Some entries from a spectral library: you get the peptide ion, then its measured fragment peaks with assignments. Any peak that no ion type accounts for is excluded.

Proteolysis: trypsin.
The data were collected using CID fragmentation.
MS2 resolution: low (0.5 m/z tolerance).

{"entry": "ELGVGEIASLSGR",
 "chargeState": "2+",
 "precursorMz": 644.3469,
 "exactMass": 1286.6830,
 "m_z": [319.20, 381.36, 519.37, 523.37, 567.32, 585.38, 590.41, 591.42, 635.36, 680.41, 698.47, 703.43, 704.52, 751.41, 832.54, 889.50, 890.60, 988.73, 1045.66],
 "i": [23.1, 13.9, 32.9, 15.7, 20.4, 13.5, 76.0, 13.0, 51.4, 20.8, 22.0, 49.7, 19.7, 23.4, 29.7, 100.0, 33.5, 12.6, 15.5],
 "ion": ["y3", "b4-H2O", "y5", "y11^2+", "b6-H2O", "b6", "y6", "y6 M+1", "prec-H2O^2+", "b7-H2O", "b7", "y7", "y7 M+1", "b8-H2O", "y8", "y9", "y9 M+1", "y10", "y11"]}
Chance of being right: 0.99

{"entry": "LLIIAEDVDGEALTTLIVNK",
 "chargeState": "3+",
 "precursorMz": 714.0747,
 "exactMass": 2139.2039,
 "m_z": [340.27, 360.29, 473.38, 586.51, 620.55, 653.46, 677.09, 687.59, 788.63, 789.69, 809.22, 825.65, 834.62, 844.70, 884.65, 890.98, 900.99, 901.63, 957.47, 972.80, 1168.67, 1239.64],
 "i": [16.3, 17.6, 47.8, 30.0, 36.3, 18.9, 27.9, 48.5, 76.6, 22.7, 24.1, 100.0, 29.9, 31.2, 15.4, 58.7, 26.9, 33.0, 34.3, 16.0, 19.8, 39.8],
 "ion": ["b3", "y3", "y4", "y5", "b12^2+", "b6", "b13^2+", "y6", "y7", "y7 M+1", "y15^2+", "b16-H2O^2+", "b16^2+", "y16^2+", "y8-NH3", "b17^2+", "y17^2+", "y8", "y18^2+", "y9", "b11", "b12"]}
Chance of being right: 0.99